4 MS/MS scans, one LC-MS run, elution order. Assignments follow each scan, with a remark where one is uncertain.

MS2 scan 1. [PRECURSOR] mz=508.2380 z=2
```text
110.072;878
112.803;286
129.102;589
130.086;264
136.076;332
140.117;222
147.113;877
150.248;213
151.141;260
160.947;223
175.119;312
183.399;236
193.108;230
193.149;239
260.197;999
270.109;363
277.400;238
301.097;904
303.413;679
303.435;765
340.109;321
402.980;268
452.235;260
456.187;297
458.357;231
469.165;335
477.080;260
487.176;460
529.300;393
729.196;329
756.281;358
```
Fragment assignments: 147.113 y_1, 260.197 y_2, 529.300 y_5, 301.097 b_2, 487.176 b_3, 756.281 b_6, 129.102 y_1-18, 130.086 y_1-17, 469.165 b_3-18, 270.109 int. PGD, 456.187 int. WPGD, 110.072 imm. H
Likeliest peptide: HM[Dioxidation]WPGDIK (confidence 85%)

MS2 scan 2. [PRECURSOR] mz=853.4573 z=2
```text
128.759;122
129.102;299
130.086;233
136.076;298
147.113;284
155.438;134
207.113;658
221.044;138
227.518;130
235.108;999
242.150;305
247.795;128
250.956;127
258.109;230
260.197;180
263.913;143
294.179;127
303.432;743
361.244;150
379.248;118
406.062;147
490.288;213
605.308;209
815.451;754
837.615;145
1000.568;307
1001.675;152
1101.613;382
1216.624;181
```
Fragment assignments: 147.113 y_1, 260.197 y_2, 361.244 y_3, 490.288 y_4, 605.308 y_5, 815.451 y_7, 1000.568 y_9, 235.108 b_2, 1216.624 b_11, 129.102 y_1-18, 130.086 y_1-17, 207.113 a_2, 242.150 int. LQ, 258.109 int. QE, 136.076 imm. Y
Likeliest peptide: AYLQETGKPLDETLK (confidence 99%)

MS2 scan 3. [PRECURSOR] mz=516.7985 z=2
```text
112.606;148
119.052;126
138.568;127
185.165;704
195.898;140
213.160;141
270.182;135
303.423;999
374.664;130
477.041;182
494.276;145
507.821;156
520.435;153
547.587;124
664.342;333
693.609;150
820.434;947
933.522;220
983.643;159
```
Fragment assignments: 664.342 y_5, 820.434 y_7, 933.522 y_8, 213.160 b_2, 270.182 b_3, 185.165 a_2
Likeliest peptide: VLGVNVM[Dioxidation]LR (confidence 85%)

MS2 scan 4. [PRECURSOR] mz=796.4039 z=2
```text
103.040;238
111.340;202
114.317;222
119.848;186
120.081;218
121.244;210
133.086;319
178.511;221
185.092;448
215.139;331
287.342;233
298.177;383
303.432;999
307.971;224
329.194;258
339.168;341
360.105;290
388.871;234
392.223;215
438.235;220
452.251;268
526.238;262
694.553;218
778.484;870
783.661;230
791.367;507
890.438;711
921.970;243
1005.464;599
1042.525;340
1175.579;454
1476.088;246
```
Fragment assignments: 791.367 y_6, 890.438 y_7, 1005.464 y_8, 1175.579 y_10, 185.092 b_2-18, 298.177 b_3-18
Likeliest peptide: TTLTGLDVQDM[Dioxidation]LPR (confidence 40%)

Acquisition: The biological source of the sample is Homo sapiens. Digestion enzyme: trypsin. The peptide ions were fragmented by HCD; the mass spectrometer was Q Exactive HF-X.